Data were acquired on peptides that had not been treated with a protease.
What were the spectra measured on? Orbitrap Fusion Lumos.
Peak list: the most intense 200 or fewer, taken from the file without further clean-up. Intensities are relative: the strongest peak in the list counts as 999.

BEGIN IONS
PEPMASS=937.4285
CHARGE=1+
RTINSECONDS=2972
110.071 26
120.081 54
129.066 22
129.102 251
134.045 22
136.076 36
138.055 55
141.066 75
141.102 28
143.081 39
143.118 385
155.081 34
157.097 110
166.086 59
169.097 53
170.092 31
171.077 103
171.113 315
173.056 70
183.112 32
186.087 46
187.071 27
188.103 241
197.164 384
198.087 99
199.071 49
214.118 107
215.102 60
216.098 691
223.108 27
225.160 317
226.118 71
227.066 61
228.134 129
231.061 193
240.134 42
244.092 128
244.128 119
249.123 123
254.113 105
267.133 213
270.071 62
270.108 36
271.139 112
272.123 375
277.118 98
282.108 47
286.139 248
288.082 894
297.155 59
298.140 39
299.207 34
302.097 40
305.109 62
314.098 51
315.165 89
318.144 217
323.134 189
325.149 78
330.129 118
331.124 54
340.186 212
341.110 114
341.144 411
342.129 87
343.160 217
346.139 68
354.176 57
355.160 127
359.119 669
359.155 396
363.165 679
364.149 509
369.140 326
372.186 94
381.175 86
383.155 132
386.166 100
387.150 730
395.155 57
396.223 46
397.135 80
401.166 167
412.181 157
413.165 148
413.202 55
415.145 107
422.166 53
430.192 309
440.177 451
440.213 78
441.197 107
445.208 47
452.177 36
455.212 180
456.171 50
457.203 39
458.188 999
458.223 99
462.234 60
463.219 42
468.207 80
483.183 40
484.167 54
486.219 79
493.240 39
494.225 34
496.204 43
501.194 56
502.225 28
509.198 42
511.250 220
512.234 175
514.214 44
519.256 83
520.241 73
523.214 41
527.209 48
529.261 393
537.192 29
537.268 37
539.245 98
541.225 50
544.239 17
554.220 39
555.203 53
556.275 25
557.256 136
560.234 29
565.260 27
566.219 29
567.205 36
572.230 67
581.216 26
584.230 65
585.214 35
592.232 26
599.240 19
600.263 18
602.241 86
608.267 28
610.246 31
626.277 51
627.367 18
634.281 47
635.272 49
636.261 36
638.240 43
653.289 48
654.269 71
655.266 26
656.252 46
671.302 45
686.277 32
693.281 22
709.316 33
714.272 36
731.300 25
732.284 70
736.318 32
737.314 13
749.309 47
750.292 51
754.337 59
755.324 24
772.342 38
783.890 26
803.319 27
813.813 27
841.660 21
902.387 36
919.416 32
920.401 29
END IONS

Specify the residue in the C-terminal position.
The residue is phenylalanine (F).

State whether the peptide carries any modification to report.
No, there is none to report.

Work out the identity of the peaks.
y1 166.086, y2 267.133, y3 381.175, y5 537.268, b2 171.113, b3 286.139, b4 401.166, b5 458.188, b6 557.256, b7 671.302, b8 772.342, y2-H2O 249.123, y3-H2O 363.165, y4-H2O 462.234, y4-NH3 463.219, y5-H2O 519.256, y5-NH3 520.241, y6-H2O 634.281, y6-NH3 635.272, y7-H2O 749.309, y7-NH3 750.292, b4-H2O 383.155, b5-H2O 440.177, b6-H2O 539.245, b7-H2O 653.289, b7-NH3 654.269, b8-H2O 754.337, b8-NH3 755.324, a2 143.118, a5 430.192, a6 529.261, precursor-H2O 919.416, precursor-NH3 920.401, internal-GVN 271.139, internal-DGV 272.123, internal-DDG 288.082, internal-VNT-H2O 297.155, internal-VNT 315.165, internal-VDD 330.129, internal-GVNT 372.186, internal-DGVN 386.166, internal-VDDG 387.150, imm F 120.081

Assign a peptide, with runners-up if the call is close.
AVDDGVNTF [very high, 99%]